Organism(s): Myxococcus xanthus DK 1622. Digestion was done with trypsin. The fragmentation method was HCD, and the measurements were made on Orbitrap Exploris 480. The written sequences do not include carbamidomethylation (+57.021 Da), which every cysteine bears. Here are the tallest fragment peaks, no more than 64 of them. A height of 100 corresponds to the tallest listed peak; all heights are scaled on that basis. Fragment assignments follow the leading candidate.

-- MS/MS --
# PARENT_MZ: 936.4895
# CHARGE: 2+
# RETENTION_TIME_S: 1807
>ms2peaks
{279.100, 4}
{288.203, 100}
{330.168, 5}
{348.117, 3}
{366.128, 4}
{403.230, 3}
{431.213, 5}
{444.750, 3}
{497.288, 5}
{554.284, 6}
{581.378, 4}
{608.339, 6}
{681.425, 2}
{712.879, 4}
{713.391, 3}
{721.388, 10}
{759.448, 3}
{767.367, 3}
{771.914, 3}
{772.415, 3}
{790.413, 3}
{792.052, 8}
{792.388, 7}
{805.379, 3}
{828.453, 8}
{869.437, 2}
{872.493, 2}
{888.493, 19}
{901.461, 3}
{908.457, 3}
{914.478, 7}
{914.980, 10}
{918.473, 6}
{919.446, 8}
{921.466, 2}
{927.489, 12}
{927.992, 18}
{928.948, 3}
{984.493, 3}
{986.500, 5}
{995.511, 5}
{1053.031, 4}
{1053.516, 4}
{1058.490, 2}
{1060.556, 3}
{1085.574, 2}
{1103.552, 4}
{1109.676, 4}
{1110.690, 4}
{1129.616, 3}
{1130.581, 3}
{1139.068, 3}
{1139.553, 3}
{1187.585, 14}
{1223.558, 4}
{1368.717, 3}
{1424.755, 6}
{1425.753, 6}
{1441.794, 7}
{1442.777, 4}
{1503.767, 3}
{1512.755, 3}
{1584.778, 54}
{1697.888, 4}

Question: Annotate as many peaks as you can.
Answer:
ion	m/z
y2	288.203
b3	330.168
y3	403.230
b4	431.213
internal-PELVD	554.284
y10(2+)	608.339
y12-NH3(2+)	712.879
y12(2+)	721.388
y6	759.448
y13(2+)	771.914
y13(2+) iso1	772.415
y14(2+)	828.453
y7	888.493
precursor-H2O(2+)	927.489
precursor-H2O(2+) iso1	927.992
b9	984.493
y8-NH3	986.500
y12-NH3	1424.755
y12-NH3 iso1	1425.753
b14	1584.778

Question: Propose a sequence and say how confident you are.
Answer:
  SELTPELVDESLRDIR (99%)